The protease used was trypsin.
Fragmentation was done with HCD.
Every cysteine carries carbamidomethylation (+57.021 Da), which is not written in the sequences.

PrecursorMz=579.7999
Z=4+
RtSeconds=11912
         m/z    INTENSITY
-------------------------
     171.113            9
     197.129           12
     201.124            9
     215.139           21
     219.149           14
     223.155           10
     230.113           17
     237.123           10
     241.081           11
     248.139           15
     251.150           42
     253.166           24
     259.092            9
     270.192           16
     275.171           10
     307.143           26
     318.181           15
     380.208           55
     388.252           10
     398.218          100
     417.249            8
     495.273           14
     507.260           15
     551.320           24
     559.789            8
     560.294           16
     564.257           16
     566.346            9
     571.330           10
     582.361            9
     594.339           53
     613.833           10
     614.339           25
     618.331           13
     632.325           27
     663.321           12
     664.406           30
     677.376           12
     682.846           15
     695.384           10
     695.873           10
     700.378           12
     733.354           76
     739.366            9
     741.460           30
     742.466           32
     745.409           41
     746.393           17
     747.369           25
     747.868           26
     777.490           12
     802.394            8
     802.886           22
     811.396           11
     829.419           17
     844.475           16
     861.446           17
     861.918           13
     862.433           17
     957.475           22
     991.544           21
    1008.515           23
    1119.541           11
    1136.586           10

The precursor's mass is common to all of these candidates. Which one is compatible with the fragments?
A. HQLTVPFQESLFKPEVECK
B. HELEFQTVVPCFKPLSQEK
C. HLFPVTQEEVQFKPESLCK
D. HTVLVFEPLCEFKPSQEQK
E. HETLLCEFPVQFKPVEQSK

Option C, HLFPVTQEEVQFKPESLCK.

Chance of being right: 0.99
Peak annotations:
m/z 307.143: y_2
m/z 507.260: y_4
m/z 733.354: y_6
m/z 861.446: y_7
m/z 1008.515: y_8
m/z 1136.586: y_9
m/z 618.331: y_10^2
m/z 682.846: y_11^2
m/z 747.369: y_12^2
m/z 811.396: y_13^2
m/z 861.918: y_14^2
m/z 251.150: b_2
m/z 398.218: b_3
m/z 495.273: b_4
m/z 248.139: b_4^2
m/z 594.339: b_5
m/z 695.384: b_6
m/z 1119.541: y_9-NH3
m/z 559.789: y_9-H2O^2
m/z 802.394: y_13-H2O^2
m/z 802.886: y_13-NH3^2
m/z 380.208: b_3-H2O
m/z 677.376: b_6-H2O
m/z 223.155: a_2
m/z 566.346: a_5
m/z 197.129: internal PV
m/z 201.124: internal VT
m/z 230.113: internal TQ
m/z 241.081: internal EE-H2O
m/z 259.092: internal EE
m/z 747.868: y_12^2+i